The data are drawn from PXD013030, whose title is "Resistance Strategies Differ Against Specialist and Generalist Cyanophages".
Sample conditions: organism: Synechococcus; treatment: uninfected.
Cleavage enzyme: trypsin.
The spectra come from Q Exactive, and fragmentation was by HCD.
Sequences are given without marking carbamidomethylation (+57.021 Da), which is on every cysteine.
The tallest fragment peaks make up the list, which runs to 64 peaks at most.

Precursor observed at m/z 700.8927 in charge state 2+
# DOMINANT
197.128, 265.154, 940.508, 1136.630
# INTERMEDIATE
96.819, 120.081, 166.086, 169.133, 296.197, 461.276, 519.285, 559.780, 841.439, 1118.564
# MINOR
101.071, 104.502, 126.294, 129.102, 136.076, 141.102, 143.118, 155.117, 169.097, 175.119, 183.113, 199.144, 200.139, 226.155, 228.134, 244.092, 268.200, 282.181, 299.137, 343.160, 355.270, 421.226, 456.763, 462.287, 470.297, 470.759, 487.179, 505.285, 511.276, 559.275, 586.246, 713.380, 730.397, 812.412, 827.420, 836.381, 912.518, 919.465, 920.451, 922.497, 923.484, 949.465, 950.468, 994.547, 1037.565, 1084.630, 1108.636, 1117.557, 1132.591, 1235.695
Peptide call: KLIDQDQVPVVF, 99%
Mods: none | Theoretical neutral mass: 1399.7711 Da | Share of listed intensity explained: 75% | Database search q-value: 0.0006 | Specificity: one end was not made by the enzyme | Order taken from the database: K1-I3, Q5-D6
Labelled peaks:
- b8, 940.51
- int VP, 197.13
- b10, 1136.63
- y2, 265.15
- int VP-CO, 169.13
- int VPV, 296.20
- y4, 461.28
- y1, 166.09
- b7, 841.44
- immonium F, 120.08
- b9^2+, 519.29
- a8, 912.52
- b8-NH3, 923.48
- b8^2+, 470.76
- b6, 713.38
- b8-H2O, 922.50
- b3, 355.27
- int DQ, 244.09
- immonium Q, 101.07
- b11, 1235.70
- b7^2+, 421.23
- b9, 1037.57
- int QV, 228.13
- a10, 1108.64
- int QV-CO, 200.14
- int VV, 199.14
- int DQDQ, 487.18
- int DQV, 343.16
- b4, 470.30